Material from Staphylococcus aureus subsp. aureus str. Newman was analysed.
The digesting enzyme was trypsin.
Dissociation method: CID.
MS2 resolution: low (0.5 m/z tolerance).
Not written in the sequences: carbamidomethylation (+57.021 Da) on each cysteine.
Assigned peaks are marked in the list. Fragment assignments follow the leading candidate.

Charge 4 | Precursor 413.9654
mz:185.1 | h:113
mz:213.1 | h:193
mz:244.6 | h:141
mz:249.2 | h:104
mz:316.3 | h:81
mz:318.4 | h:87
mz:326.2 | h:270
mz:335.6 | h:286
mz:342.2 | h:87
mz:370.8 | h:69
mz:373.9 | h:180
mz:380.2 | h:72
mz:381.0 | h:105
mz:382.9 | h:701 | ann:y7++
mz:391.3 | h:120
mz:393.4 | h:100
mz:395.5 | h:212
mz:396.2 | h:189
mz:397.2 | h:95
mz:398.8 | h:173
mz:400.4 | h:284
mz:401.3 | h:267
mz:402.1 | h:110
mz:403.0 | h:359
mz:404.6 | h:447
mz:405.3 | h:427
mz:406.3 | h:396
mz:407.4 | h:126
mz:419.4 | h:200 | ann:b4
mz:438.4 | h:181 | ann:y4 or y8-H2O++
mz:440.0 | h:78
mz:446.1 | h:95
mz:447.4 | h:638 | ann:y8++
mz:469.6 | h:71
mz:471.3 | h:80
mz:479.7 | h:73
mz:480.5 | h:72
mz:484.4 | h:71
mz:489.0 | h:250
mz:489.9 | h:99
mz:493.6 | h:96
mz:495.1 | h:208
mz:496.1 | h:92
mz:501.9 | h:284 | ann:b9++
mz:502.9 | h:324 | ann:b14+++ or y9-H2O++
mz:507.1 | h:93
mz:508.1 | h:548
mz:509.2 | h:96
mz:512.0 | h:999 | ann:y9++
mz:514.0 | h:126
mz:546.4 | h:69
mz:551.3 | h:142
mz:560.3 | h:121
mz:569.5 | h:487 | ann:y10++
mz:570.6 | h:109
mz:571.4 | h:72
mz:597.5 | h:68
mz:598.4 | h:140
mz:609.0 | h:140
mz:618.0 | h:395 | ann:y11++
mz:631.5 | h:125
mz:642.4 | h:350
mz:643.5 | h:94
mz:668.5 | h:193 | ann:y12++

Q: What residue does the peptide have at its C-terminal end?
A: K (lysine).

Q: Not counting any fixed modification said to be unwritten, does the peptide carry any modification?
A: No, nothing to report.

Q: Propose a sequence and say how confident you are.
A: IGFTPDEEIGRGPHK
Chance of being right: 0.99